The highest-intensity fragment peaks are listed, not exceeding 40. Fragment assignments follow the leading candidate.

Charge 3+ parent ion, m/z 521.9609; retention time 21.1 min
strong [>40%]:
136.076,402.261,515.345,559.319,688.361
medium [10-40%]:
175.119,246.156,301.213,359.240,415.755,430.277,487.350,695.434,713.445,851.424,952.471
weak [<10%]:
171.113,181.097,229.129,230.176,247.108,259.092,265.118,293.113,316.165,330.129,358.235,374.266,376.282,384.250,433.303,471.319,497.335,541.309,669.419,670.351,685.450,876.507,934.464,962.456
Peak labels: 175.119 is y1, 246.156 is y2, 359.240 is y3, 430.277 is y4, 559.319 is y5, 688.361 is y6, 851.424 is y7, 952.471 is y8, 713.445 is b5, 876.507 is b6, 229.129 is y2-NH3, 541.309 is y5-H2O, 670.351 is y6-H2O, 934.464 is y8-H2O, 695.434 is b5-H2O, 247.108 is TY-H2O internal, 259.092 is EE internal, 265.118 is TY internal, 293.113 is YE internal, 330.129 is EEA internal, 136.076 is imm. Y
Top hit: (tmt)-ATLPTYEEAIAR 0.99
Molecular formula: C67[13C]4H115N16[15N]O22
Monoisotopic mass: 1562.8507 Da
Mass error: +6.5 ppm
Backbone bonds with an ion: 8 of 11
Protein: Large ribosomal subunit protein uL10 (rplJ, P0A7J5)
Taxon: Escherichia coli
Precursor neutral mass: 1562.861 Da
Cleavage: one end was not made by the enzyme
Residues whose order the peaks leave open: A1-P4

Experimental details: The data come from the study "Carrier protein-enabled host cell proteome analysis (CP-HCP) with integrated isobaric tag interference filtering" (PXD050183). The sample is from Escherichia coli. Experimental condition: strain: DH5-alpha; material: cell lysate digest; medium: LB broth. Peptides were produced with trypsin as the protease. Measured on Orbitrap Fusion (HCD).